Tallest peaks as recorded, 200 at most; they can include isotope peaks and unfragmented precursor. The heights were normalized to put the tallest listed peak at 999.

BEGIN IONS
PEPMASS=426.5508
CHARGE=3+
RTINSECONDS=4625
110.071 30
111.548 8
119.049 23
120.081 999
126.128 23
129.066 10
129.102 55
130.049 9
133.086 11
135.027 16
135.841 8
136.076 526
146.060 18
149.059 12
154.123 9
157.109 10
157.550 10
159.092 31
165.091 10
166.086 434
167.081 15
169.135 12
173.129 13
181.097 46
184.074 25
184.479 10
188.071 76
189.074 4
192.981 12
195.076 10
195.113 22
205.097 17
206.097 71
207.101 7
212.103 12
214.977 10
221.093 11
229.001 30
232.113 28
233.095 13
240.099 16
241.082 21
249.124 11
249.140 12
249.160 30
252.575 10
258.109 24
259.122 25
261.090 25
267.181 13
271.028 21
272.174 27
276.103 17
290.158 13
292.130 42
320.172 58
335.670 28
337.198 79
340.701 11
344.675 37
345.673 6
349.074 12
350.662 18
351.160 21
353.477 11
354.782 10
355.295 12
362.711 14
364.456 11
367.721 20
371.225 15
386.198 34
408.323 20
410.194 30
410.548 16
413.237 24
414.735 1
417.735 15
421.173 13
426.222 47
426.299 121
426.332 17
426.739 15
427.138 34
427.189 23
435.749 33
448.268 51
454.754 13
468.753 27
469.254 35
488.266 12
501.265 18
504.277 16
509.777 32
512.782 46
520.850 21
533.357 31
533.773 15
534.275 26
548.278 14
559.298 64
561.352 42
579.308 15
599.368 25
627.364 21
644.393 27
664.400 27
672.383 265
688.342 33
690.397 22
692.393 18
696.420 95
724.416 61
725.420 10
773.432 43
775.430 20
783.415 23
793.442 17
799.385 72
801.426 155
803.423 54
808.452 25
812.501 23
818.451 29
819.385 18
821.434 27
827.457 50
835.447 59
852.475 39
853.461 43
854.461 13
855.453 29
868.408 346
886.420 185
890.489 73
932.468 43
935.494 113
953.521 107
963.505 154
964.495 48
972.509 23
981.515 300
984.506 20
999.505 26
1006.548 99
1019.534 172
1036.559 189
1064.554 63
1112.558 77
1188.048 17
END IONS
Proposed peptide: RYKLYQEMF
ID confidence: 0.99
Alternatives: none
PTMs: none; Molecular formula: C60H88N14O15S; Precursor error: +2.5 ppm; Cleavages seen: 7 of 8; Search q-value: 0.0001; Organism: Homo sapiens; Neutral mass: 1276.631 Da
Explained peaks:
ion	m/z
imm F	120.081
imm Y	136.076
y1	166.086
b7	981.515
b7-H2O	963.505
a7	953.521
a5	696.420
b8	1112.558
b5	724.416
b6-NH3	835.447
b2	320.172
b3	448.268
b7-NH3	964.495
internal YQ	292.130
b4	561.352
b6	852.475
a4	533.357
b4-H2O^2+	272.174
internal EM	261.090
internal QE	258.109
internal QE-H2O	240.099
b6-H2O^2+	417.735
b5^2+	362.711
internal YQE	421.173
internal EM-CO	233.095
b5 13C	725.420

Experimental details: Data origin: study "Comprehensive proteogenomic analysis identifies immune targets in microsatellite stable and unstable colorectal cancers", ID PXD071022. Species of origin: Homo sapiens. The peptides were not produced by a protease digestion step. The spectra were recorded on Orbitrap Ascend.